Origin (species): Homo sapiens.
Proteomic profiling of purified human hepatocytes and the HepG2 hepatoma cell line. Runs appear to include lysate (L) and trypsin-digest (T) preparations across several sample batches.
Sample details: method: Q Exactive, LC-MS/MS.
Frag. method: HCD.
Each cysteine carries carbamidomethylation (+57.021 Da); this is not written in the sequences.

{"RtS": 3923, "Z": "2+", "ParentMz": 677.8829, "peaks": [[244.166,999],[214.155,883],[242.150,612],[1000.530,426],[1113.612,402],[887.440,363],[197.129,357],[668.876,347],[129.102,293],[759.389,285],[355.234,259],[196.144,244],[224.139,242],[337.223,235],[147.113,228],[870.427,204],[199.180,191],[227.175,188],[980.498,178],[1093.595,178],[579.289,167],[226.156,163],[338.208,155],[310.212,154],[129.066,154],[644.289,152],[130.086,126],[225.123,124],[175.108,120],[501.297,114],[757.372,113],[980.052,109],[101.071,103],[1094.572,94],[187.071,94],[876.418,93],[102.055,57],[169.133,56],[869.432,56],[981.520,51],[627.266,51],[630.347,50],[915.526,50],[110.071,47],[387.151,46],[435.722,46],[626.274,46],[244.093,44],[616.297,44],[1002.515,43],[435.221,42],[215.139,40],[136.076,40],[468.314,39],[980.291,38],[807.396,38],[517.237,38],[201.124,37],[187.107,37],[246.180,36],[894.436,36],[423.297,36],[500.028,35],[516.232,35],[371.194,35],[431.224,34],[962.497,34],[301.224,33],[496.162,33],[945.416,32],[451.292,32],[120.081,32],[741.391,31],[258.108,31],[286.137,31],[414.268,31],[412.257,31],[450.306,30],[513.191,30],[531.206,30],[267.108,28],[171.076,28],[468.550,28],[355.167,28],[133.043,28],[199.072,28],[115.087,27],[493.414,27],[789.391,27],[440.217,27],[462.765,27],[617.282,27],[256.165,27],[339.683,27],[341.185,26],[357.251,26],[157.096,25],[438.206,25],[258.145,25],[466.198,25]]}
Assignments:
| m/z | ion |
|---|---|
| 101.07 | a1 |
| 102.06 | immonium E |
| 129.10 | y1-H2O |
| 130.09 | y1-NH3 |
| 147.11 | y1 |
| 199.18 | internal II-CO |
| 214.16 | a2 |
| 224.14 | b2-H2O |
| 225.12 | b2-NH3 |
| 226.16 | y2-H2O |
| 227.18 | internal II |
| 242.15 | b2 |
| 244.17 | y2 |
| 258.11 | internal QE |
| 258.15 | internal SGI |
| 337.22 | b3-H2O |
| 338.21 | b3-NH3 |
| 355.23 | b3 |
| 357.25 | y3 |
| 371.19 | y7-H2O^2 |
| 387.15 | internal QEE |
| 414.27 | y4 |
| 435.22 | y8-H2O^2 |
| 435.72 | y8-NH3^2 |
| 450.31 | b4-H2O |
| 451.29 | b4-NH3 |
| 468.31 | b4 |
| 501.30 | y5 |
| 630.35 | y6 |
| 668.88 | parent-H2O^2 |
| 759.39 | y7 |
| 869.43 | y8-H2O |
| 870.43 | y8-NH3 |
| 887.44 | y8 |
| 980.50 | b9-H2O |
| 1000.53 | y9 |
| 1093.60 | b10-H2O |
| 1094.57 | b10-NH3 |
| 1113.61 | y10 |
Top hit: QIIIQEESGIPK
Reliability: 99%
Modifications: none
Organism: Homo sapiens
Measured neutral mass: 1353.751 Da
Order taken from the database: Q1-I2